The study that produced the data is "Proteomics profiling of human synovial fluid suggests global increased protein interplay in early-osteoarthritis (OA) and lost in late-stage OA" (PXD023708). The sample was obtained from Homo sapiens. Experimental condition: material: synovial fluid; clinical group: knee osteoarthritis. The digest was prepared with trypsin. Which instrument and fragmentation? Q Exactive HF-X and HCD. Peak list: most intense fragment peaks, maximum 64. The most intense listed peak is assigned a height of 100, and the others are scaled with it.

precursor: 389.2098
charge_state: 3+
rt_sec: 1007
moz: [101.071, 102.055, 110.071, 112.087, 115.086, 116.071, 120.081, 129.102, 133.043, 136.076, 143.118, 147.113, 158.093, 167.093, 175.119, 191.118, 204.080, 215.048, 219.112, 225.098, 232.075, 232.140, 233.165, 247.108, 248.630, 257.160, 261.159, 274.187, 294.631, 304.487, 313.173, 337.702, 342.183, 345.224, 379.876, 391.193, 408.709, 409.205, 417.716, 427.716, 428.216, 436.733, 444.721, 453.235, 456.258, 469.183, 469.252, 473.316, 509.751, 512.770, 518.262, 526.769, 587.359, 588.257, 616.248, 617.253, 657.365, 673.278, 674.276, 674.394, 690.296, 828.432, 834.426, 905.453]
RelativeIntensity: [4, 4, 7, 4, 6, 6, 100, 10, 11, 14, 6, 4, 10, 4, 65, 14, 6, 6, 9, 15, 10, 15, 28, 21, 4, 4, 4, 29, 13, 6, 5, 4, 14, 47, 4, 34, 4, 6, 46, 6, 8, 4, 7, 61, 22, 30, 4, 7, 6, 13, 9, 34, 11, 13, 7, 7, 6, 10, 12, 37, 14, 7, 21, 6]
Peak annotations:
120.081: immonium F
175.119: y1
453.235: y8++
345.224: y3
417.716: y7++
674.394: y6
526.769: y9++
233.165: a2
834.426: y7
232.140: y2
191.118: int. FA-CO
587.359: y5
133.043: immonium C(cam)
158.093: y1-NH3
232.075: int. AC(cam)
518.262: y9-NH3++
219.112: int. FA
473.316: y4
444.721: y8-NH3++
905.453: y8
409.205: y7-NH3++
204.080: int. AC(cam)-CO
657.365: y6-NH3
337.702: y6++
261.159: b2
408.709: y7-H2O++
112.087: immonium R-NH3
Top hit: LFAC(cam)SNKIGR
Confidence in the match: 99%
PTMs: carbamidomethylation on C4
Formula: C50H84N16O14S
Theoretical neutral mass: 1164.6074 Da
Mass error: +0.2 ppm
Share of listed intensity explained: 60%
Bonds covered: 9 of 9
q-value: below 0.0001
Measured neutral mass: 1164.608 Da